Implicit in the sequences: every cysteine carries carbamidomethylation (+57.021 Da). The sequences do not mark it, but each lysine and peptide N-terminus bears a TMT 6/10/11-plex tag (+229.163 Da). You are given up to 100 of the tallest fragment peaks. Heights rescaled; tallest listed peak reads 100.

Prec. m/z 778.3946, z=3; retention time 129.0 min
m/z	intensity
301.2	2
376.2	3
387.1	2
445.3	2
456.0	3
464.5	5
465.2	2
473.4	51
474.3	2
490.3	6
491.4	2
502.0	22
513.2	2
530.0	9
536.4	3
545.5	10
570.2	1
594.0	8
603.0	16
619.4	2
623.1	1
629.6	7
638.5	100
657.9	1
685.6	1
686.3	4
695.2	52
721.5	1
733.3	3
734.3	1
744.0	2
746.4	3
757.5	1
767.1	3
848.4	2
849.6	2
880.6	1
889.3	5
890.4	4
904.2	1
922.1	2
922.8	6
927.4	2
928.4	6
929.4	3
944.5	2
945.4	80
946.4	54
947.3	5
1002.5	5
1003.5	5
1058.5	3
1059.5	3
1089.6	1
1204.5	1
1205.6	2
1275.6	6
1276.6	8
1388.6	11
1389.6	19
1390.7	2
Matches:
1. AAASVSAASGSHLSNSFAEPSR [85%]
Modified residues: only the fixed ones | Backbone bonds with an ion: 5 of 21 | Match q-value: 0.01 | Organism: Homo sapiens
Peak identities:
301.2 b_1
473.4 b_9++
502.0 b_10++
530.0 b_4
536.4 b_11-H2O++
545.5 b_11++
695.2 y_13++
889.3 y_8-H2O
927.4 b_9-H2O
945.4 b_9
946.4 b_9 13C
1002.5 b_10
1388.6 y_13

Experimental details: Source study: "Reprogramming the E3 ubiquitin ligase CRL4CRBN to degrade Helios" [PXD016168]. Derived from Homo sapiens. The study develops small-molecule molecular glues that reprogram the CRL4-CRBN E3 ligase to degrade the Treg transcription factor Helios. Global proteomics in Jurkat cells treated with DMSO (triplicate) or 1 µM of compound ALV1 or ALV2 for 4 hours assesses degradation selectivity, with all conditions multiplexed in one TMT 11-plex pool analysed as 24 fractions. Sample conditions: run type: fraction series; strain: Jurkat; material: cells; health: T-cell acute lymphoblastic leukemia cell line; time: 4 hours; tmt channels: vehicle (DMSO) x3, ALV1 1 µM, ALV2 1 µM; fraction: 1. Proteolysis was carried out with trypsin. Fragment spectra were generated by CID and measured on Orbitrap Fusion Lumos. The fragment scans are low resolution (about ±0.5 m/z).